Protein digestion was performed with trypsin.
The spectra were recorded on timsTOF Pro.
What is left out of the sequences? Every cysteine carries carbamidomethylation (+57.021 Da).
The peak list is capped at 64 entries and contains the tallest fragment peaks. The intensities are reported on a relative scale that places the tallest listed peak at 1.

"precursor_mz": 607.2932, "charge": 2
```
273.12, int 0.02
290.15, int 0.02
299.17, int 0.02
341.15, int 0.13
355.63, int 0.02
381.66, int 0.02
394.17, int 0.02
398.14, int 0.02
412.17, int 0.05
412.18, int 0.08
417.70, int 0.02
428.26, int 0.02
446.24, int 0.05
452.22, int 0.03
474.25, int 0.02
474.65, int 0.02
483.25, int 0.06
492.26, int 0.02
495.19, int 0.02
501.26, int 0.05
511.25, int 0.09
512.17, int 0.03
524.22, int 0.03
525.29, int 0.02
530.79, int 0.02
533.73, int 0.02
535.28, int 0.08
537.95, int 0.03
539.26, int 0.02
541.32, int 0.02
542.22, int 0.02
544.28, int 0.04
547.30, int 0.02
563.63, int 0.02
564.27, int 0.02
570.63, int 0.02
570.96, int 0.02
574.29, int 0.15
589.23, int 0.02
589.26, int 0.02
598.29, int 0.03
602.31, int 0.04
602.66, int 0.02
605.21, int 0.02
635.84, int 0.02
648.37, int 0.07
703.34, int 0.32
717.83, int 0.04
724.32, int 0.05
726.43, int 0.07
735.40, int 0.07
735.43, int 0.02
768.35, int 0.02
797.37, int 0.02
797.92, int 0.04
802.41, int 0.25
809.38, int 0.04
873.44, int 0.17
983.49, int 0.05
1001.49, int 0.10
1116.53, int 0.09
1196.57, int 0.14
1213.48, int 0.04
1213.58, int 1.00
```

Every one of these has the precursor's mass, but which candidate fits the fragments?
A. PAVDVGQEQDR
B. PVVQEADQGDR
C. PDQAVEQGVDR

Candidate C.

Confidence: 99%
Explained peaks: y2 at 290.15 | y4 at 446.24 | y5 at 574.29 | y6 at 703.34 | y7 at 802.41 | y8 at 873.44 | y9 at 1001.49 | y9^2 at 501.26 | y10 at 1116.53 | b3 at 341.15 | b4 at 412.18 | b5 at 511.25 | b7 at 768.35 | y2-17 at 273.12 | y9-18 at 983.49 | b4-18 at 394.17 | a5 at 483.25 | precursor-18^2 at 598.29 | precursor at 1213.58